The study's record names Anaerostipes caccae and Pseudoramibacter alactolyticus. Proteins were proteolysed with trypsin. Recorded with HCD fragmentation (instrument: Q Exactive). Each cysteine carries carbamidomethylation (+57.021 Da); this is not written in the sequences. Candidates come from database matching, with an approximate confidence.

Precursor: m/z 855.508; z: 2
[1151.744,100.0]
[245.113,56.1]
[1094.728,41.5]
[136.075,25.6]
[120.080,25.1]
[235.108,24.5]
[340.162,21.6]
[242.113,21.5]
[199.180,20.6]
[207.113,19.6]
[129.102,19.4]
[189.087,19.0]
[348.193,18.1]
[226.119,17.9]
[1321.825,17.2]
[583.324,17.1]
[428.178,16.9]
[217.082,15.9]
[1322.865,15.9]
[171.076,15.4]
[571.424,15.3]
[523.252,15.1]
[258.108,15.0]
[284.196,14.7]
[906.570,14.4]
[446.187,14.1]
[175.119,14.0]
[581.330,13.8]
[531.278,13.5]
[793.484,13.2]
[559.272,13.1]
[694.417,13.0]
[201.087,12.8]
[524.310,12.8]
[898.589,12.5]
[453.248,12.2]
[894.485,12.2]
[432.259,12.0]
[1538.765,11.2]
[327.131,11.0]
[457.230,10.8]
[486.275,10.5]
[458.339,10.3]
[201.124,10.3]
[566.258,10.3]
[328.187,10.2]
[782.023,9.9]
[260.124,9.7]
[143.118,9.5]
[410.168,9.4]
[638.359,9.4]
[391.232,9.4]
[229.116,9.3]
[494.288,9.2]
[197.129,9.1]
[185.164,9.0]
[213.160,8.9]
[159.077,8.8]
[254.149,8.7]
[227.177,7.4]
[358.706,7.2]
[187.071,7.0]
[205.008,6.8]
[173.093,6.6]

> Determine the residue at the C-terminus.
K (lysine).

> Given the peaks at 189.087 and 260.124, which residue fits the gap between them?
Gap 71.037: alanine (A), residue mass 71.037.

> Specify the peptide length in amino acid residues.
It has 17 residues.

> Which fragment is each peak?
{"129.102": "y1-H2O+", "171.076": "b2-H2O+", "189.087": "b2+", "242.113": "b3-H2O+", "254.149": "internal GPV", "258.108": "internal AEG", "260.124": "b3+", "328.187": "internal VDL", "428.178": "b5-H2O+", "446.187": "b5+", "458.339": "y4+", "524.310": "internal PVDLV", "531.278": "a6+", "559.272": "b6+", "571.424": "y5+", "898.589": "y8+", "1094.728": "y10+", "1151.744": "y11+", "1321.825": "y13+"}

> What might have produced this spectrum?
TSAEGIGPVDLVIVLVK (confidence 99%)